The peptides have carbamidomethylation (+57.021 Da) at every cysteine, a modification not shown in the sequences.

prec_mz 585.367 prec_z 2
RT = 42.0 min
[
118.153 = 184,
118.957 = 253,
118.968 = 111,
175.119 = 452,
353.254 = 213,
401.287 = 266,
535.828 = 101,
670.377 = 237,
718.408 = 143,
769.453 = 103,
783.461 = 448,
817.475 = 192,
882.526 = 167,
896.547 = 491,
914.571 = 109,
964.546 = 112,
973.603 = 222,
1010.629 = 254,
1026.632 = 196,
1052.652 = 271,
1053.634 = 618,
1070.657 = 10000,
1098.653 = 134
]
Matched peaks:
* 175.119 = y1
* 401.287 = y3
* 718.408 = y6
* 817.475 = y7
* 973.603 = y8
* 1070.657 = y9
* 535.828 = y9++
* 353.254 = b3
* 769.453 = b7
* 882.526 = b8
* 1052.652 = y9-H2O
* 1053.634 = y9-NH3
* 670.377 = internal-PK[+28.0313]VTSE
Potential peptides:
  [+28.0313]-APK[+28.0313]VTSELLR - 90%
PTMs: dimethylation on the N-terminus and dimethylation on K3 | Elemental formula: C53H96N14O15 | Monoisotopic mass: 1168.7180 Da | Matched intensity: 85% | Cleavages seen: 7 of 9 | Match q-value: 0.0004 | Protein: Xaa-Pro aminopeptidase 1 (Xpnpep1, Q6P1B1) | Location: 2-11 | Observed mass: 1168.719 Da | Residues whose order the peaks leave open: T5-E7

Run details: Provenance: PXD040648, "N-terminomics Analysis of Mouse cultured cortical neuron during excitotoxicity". The sample was taken from Mus musculus. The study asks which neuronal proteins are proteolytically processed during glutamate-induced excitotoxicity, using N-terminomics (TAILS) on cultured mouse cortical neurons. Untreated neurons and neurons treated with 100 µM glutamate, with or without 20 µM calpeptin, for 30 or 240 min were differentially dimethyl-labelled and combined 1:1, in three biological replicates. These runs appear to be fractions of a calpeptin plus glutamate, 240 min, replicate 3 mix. The sample: strain: C57BL/6; material: primary cortical neurons (embryonic, 7 days in vitro); medium: neurobasal medium with B27; extract: N-terminal peptide enrichment (TAILS); fraction: fraction 1. Peptides were generated by digestion with trypsin. How were the spectra acquired? On LTQ Orbitrap, using HCD.